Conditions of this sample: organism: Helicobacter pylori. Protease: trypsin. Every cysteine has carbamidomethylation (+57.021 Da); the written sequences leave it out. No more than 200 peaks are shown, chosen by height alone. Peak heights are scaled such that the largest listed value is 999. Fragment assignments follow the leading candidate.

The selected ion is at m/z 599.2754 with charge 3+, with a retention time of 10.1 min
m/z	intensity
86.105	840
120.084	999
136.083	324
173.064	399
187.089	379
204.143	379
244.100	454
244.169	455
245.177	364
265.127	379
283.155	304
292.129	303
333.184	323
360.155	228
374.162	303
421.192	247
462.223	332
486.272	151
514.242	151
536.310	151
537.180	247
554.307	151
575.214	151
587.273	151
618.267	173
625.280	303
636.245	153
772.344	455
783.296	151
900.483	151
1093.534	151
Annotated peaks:
mz,ion
333.184,y(3) +EGK
462.223,y(4) +E
625.280,y(5) +Y
772.344,y(6) +F
537.180,b(5)
636.245,b(6) +V
292.129,a(3)
Potential peptides:
- DGFGCVFLGAFYEEGK (0.90)
Calculated mass: 1794.7923 Da | Precursor neutral mass: 1794.804 Da | Stretches of unproven order: D1-C5, F7-A10, E14-K16